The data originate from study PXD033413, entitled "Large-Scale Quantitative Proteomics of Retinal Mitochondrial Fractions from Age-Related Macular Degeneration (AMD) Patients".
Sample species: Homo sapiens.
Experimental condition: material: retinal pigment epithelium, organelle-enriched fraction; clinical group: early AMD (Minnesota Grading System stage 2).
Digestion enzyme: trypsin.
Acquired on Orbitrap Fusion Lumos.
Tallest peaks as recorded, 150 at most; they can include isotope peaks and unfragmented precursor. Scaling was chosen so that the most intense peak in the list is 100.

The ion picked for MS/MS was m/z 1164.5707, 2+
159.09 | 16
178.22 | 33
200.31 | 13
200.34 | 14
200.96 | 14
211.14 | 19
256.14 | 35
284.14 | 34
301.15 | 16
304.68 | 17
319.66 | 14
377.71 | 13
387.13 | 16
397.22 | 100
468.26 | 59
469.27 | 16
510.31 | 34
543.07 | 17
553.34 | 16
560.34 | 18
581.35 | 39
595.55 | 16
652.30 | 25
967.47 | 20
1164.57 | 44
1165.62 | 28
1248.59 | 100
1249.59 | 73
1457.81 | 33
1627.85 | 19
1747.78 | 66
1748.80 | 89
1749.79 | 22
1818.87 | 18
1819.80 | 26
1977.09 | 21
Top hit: IPWLAPEC(cam)LPGGANSLSTAMDK [90%]
Modified residues: carbamidomethylation on C8; Bonds covered: 7 of 21; Taxon: Homo sapiens; Precursor neutral mass: 2327.127 Da; Stretches of unproven order: I1-P2, P6-C8, P10-L16, S17-K22
Fragment matches:
652.30: y(6)
1248.59: y(13)
1747.78: y(17)
1818.87: y(18)
211.14: b(2)
397.22: b(3)
510.31: b(4)
581.35: b(5)
967.47: b(8)
1164.57: parent++
256.14: internal PW-CO
284.14: internal PW
387.13: internal PEC(cam)
468.26: internal PWLA
159.09: immonium W
469.27: internal PWLA iso1
1249.59: y(13) iso1
1748.80: y(17) iso1
1749.79: y(17) iso2